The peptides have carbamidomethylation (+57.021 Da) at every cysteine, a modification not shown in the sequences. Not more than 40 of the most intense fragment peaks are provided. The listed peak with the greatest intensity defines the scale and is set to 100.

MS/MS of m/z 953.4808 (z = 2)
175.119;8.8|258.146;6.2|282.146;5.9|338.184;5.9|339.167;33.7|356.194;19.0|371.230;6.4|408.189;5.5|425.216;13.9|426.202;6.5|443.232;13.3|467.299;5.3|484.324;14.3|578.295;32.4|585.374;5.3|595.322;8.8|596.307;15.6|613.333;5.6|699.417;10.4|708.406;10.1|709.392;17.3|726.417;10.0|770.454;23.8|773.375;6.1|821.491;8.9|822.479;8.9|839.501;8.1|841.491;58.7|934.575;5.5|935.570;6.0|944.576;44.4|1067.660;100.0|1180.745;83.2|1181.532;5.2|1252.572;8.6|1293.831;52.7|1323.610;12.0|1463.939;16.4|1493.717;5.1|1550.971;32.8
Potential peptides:
1) EK[+42.0106]LK[+42.0106]AAYSYMFDSLR - 0.25
2) none of these - 0.75
Precursor neutral mass: 1904.947 Da
Peak identities:
ion	m/z
y1	175.119
b2-H2O	282.146
y9	1181.532
y10	1252.572
y11	1323.610
y12	1493.717

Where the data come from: In terms of species, the sample is from Saccharomyces cerevisiae. The sample: material: cells; medium: medium lacking leucine and uracil. Proteolysis: trypsin. The spectra come from Orbitrap Eclipse, and fragmentation was by HCD.